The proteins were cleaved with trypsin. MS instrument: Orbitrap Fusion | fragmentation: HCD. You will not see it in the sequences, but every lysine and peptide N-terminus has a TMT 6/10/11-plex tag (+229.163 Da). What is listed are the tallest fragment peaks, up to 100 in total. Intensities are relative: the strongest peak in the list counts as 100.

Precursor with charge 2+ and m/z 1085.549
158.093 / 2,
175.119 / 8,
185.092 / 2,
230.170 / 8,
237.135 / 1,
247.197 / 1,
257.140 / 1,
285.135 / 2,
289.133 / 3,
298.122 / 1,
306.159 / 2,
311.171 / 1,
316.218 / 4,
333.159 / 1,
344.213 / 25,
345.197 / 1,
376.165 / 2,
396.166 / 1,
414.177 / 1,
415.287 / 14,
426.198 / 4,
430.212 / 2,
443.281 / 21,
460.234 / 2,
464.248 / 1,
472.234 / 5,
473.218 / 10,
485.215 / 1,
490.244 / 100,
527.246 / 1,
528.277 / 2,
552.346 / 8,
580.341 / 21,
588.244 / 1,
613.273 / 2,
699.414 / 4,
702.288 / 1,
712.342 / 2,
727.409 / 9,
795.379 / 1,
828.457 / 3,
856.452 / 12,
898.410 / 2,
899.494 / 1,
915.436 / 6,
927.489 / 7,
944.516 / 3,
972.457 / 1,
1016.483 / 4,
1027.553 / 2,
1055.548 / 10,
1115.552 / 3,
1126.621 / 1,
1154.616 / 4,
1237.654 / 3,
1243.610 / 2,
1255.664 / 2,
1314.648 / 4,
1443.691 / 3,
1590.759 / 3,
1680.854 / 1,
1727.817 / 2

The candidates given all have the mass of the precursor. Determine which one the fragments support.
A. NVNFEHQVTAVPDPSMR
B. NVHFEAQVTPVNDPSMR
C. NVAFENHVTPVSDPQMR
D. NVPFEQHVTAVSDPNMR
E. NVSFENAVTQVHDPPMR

B, that is, NVHFEAQVTPVNDPSMR. Matched ions (b and y): 7 for A, 21 for B, 5 for C, 6 for D and 6 for E.

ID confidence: 0.99
Peaks accounted for:
* 158.093 = y1-NH3
* 175.119 = y1
* 185.092 = internal-PS
* 230.170 = cleaved tag
* 237.135 = internal-VH
* 257.140 = internal-HF-CO
* 285.135 = internal-HF
* 289.133 = y2-NH3
* 306.159 = y2
* 311.171 = internal-PVN
* 316.218 = a1
* 344.213 = b1
* 376.165 = y3-NH3
* 396.166 = internal-HFE-H2O
* 414.177 = internal-HFE
* 415.287 = a2
* 426.198 = internal-PVND
* 443.281 = b2
* 472.234 = y4-H2O
* 473.218 = y4-NH3
* 485.215 = internal-HFEA
* 490.244 = y4
* 552.346 = a3
* 580.341 = b3
* 588.244 = y5-NH3
* 699.414 = a4
* 702.288 = y6-NH3
* 727.409 = b4
* 828.457 = a5
* 856.452 = b5
* 898.410 = y8-NH3
* 899.494 = a6
* 915.436 = y8
* 927.489 = b6
* 1016.483 = y9
* 1027.553 = a7
* 1055.548 = b7
* 1115.552 = y10
* 1126.621 = a8
* 1154.616 = b8
* 1237.654 = b9-H2O
* 1243.610 = y11
* 1255.664 = b9
* 1314.648 = y12
* 1443.691 = y13
* 1590.759 = y14
* 1680.854 = b13
* 1727.817 = y15